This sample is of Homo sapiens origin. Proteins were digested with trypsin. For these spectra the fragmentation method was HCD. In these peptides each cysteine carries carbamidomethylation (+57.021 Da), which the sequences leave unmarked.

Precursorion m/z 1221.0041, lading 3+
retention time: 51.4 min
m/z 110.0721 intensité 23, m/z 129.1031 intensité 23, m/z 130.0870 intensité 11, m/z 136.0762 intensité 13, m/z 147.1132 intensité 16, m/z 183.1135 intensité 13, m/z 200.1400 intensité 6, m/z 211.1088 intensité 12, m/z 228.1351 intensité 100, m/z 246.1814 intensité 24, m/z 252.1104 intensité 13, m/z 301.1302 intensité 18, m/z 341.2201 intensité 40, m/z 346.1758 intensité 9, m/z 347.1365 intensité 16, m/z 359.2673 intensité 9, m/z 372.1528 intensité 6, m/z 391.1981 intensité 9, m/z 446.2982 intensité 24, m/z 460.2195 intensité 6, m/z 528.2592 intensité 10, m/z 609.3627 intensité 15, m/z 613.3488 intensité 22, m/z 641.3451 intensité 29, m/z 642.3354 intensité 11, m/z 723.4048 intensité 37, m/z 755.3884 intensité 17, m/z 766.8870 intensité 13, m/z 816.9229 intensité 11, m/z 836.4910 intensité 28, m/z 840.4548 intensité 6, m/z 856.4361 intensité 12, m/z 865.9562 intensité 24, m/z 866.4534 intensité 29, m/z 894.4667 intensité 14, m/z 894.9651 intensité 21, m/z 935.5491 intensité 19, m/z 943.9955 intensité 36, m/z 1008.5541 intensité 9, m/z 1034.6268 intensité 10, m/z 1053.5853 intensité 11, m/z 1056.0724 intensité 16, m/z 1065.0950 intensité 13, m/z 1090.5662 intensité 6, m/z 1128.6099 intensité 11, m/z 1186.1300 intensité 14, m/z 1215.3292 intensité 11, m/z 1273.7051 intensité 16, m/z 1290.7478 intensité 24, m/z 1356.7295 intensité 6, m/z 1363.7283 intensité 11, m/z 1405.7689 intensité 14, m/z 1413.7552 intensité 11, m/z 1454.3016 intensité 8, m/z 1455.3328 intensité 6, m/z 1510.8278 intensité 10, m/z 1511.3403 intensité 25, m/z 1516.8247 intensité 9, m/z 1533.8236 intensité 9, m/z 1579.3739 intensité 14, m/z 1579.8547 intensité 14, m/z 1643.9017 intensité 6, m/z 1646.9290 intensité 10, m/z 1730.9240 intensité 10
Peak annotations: {"y1": 147.11, "y2": 246.18, "y3": 359.27, "y4": 446.30, "y5": 609.36, "y6": 723.40, "y7": 836.49, "y8": 935.55, "y9": 1034.63, "y11": 1290.75, "y12": 1405.77, "y13": 1533.82, "y14": 1646.93, "y27^2+": 1510.83, "y28^2+": 1579.37, "b2": 228.14, "b3": 341.22, "b5": 641.35, "b6": 755.39, "b7": 856.44, "b13^2+": 766.89, "b15": 1730.92, "b15^2+": 865.96, "b16^2+": 894.47, "b17^2+": 944.00, "b20^2+": 1128.61, "b21^2+": 1186.13, "b24^2+": 1363.73, "y1-18": 129.10, "y1-17": 130.09, "y11-17": 1273.71, "y13-17": 1516.82, "b2-17": 211.11, "b19-17^2+": 1056.07, "a2": 200.14, "a5": 613.35, "precursor-17^3+": 1215.33, "internal-HN": 252.11, "internal-YH": 301.13, "internal-QDQ": 372.15, "internal-NIY": 391.20, "internal-NIYH": 528.26, "imm(H)": 110.07, "imm(Y)": 136.08, "b15^2+ 13C": 866.45, "b16^2+ 13C": 894.97, "y27^2+ 13C": 1511.34}
Top hit: INIYHNTASNTFRVVGVKLQDQQVVINYSIVK
Certainty: 0.99
Other possibilities: nothing close
Monoisotopic mass: 3659.9788 Da
Matched intensity: 85%
Bonds covered: 23 of 31
From protein: Ena/VASP-like protein (EVL, Q9UI08)
Protein's organism: Homo sapiens
Order taken from the database: I1-N2, A8-R13